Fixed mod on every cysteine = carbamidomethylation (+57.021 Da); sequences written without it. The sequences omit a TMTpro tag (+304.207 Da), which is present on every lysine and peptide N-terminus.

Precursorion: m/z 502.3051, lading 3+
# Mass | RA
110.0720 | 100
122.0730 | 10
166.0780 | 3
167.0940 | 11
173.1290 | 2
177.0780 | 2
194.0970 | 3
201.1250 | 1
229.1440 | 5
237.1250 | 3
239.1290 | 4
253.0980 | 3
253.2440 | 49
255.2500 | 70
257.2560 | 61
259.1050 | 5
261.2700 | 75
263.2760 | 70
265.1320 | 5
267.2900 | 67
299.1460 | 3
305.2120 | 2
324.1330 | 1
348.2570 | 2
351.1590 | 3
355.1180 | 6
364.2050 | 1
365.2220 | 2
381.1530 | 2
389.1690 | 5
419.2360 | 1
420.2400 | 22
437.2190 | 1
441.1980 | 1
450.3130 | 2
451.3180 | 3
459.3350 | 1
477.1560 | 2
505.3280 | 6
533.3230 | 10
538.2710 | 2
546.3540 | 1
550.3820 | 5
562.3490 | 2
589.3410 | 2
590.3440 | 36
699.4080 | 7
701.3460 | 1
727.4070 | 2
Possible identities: {"DIGHEVVK": 0.99}
Mods: only the fixed ones | Error: +1.9 ppm | Explained intensity: 29% | Residues whose order the peaks leave open: E5-V6
Labelled peaks:
  110.0720 immonium H
  590.3440 b(3)
  420.2400 b(1)
  533.3230 b(2)
  699.4080 a(4)
  505.3280 a(2)
  550.3820 y(2)
  451.3180 y(1)
  562.3490 a(3)
  305.2120 tag ion
  727.4070 b(4)
  364.2050 b(4)^2+

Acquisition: Derived from Cricetulus griseus. Conditions of this sample: run type: fraction series; strain: CHO-K1 GS; material: cells; extract: tryptic peptides, high pH reversed-phase fraction; fraction: fraction 2. Cleavage enzyme: trypsin. These spectra were measured on timsTOF Pro.